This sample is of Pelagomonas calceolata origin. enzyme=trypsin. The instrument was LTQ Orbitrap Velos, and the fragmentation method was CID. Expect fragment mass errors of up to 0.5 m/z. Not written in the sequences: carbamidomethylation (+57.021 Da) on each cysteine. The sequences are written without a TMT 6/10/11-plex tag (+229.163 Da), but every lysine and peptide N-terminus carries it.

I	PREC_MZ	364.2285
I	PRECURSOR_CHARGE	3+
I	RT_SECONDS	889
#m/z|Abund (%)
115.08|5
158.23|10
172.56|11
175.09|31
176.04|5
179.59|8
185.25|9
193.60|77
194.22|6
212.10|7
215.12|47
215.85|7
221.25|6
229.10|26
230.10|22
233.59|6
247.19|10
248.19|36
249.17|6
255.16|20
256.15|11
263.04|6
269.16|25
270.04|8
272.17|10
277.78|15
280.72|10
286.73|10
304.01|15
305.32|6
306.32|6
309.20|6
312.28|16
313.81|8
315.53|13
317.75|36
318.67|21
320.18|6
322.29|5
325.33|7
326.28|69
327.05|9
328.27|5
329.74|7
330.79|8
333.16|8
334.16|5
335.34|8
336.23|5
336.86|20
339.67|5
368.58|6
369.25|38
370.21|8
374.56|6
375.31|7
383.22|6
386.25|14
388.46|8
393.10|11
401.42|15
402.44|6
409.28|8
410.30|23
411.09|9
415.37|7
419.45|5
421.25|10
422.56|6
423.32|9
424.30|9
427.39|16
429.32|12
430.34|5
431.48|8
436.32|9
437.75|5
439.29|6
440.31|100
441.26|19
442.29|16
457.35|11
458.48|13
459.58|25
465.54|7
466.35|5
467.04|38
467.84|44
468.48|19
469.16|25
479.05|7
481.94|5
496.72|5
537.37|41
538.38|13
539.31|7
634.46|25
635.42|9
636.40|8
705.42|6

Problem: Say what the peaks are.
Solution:
  175.09 y1 +R
  272.17 y2 +P
  369.25 y3 +P
  440.31 y4 +A
  537.37 y5 +P
  269.16 y5(2+)
  317.75 y6(2+) +P
  705.42 y7 +A
  386.25 b1 +R
  193.60 b1(2+)
  457.35 b2 +A
  277.78 b3(2+) +P
  326.28 b4(2+) +P
  410.30 b6(2+) +AP
  255.16 y2-NH3
  439.29 b2-H2O
  429.32 a2
  634.46 y6 or b4-NH3
  370.21 y3 iso1
  441.26 y4 iso1
  538.38 y5 iso1

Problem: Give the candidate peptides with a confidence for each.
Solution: RAPPAPPR (0.99)